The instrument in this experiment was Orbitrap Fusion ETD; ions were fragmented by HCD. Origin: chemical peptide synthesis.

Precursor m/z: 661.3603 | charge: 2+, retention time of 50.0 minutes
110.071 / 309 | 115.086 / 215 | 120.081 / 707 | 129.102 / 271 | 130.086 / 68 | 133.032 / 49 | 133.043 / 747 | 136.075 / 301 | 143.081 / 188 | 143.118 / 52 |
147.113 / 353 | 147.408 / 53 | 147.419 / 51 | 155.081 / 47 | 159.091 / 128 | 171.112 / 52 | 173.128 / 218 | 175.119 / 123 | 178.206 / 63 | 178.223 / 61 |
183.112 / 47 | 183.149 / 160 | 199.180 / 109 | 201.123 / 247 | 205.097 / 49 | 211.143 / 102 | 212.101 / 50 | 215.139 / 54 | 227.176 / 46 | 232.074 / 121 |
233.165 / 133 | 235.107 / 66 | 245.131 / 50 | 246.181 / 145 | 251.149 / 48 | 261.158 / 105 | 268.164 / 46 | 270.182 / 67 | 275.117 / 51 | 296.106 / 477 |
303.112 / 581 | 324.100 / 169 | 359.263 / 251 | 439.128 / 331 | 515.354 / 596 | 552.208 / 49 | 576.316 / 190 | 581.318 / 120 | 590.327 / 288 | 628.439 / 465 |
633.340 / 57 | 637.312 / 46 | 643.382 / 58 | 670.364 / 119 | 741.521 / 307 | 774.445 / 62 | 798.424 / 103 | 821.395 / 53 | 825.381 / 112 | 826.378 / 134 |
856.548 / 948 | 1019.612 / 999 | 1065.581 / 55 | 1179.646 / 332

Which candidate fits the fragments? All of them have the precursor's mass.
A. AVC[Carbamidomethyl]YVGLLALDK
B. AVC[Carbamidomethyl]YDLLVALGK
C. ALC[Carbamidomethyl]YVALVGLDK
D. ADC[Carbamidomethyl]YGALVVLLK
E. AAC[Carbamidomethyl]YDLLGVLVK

Option E, AAC[Carbamidomethyl]YDLLGVLVK. Counting the matched b and y ions gives 3 for A, 3 for B, 1 for C, 1 for D and 12 for E.

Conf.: confident, 99%
Peaks accounted for:
y1 147.113
y2 246.181
y3 359.263
y5 515.354
y6 628.439
y7 741.521
y8 856.548
y9 1019.612
y10 1179.646
y10^2 590.327
b2 143.081
b3 303.112
y1-H2O 129.102
y1-NH3 130.086
y10-H2O^2 581.318
a2 115.086
a3 275.117
internal-LG-CO 143.118
internal-LG 171.112
internal-LL-CO 199.180
internal-LL 227.176
internal-AC[Carbamidomethyl] 232.074
internal-LGV 270.182
internal-C[Carbamidomethyl]Y-CO 296.106
internal-C[Carbamidomethyl]Y 324.100
internal-C[Carbamidomethyl]YD 439.128
internal-C[Carbamidomethyl]YDL 552.208
imm C(cam) 133.043
imm Y 136.075